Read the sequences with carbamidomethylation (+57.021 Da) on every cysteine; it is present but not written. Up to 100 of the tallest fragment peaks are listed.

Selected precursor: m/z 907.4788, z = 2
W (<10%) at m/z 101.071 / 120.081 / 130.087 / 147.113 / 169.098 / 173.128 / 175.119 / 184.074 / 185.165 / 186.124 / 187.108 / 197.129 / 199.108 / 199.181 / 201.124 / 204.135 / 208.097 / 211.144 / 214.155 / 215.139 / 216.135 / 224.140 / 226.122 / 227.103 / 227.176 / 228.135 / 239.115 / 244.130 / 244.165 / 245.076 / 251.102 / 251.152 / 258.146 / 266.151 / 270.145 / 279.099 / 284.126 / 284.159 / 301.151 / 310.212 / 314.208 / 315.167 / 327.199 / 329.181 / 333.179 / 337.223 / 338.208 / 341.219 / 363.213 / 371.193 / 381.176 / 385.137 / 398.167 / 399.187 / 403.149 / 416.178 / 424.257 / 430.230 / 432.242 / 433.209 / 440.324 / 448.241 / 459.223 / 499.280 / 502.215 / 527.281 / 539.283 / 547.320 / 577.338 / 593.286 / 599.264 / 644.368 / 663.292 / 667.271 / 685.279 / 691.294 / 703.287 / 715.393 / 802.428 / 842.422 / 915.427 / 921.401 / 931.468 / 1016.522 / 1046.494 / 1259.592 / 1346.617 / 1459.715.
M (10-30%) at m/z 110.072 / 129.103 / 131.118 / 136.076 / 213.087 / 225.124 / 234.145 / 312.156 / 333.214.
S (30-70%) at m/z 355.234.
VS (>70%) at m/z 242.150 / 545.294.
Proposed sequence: LQLISGGVDESAVPDVSK (99%)
Modified residues: none
Precursor error: -2.1 ppm
Explained intensity: 72%
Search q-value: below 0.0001
Species: Neurospora crassa
Precursor neutral mass: 1812.943 Da
Ion assignments:
  242.150 b2
  545.294 y5
  355.234 b3
  129.103 y1-H2O
  333.214 y3
  213.087 int. PD
  225.124 b2-NH3
  234.145 y2
  312.156 int. VPD
  430.230 y4-H2O
  147.113 y1
  644.368 y6
  199.181 int. LI-CO
  399.187 int. PDVS
  201.124 int. IS
  1346.617 y14
  1046.494 y10
  527.281 y5-H2O
  227.176 int. LI
  214.155 a2
  101.071 immonium Q
  715.393 y7
  130.087 y1-NH3
  216.135 y2-H2O
  338.208 b3-NH3
  314.208 int. LIS
  802.428 y8
  315.167 int. ISGG
  337.223 b3-H2O
  169.098 int. VS-H2O
  931.468 y9
  258.146 int. ISG
  224.140 b2-H2O
  448.241 y4
  187.108 int. VS
  301.151 int. SGGV
  173.128 int. IS-CO
  197.129 int. VP
  1259.592 y13
  245.076 int. DE
  1459.715 y15
  593.286 y12-NH3++
  842.422 y17-NH3++
  403.149 int. DESA

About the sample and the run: Organism of origin: Neurospora crassa. Peptides were generated by digestion with trypsin. Instrument = Q Exactive.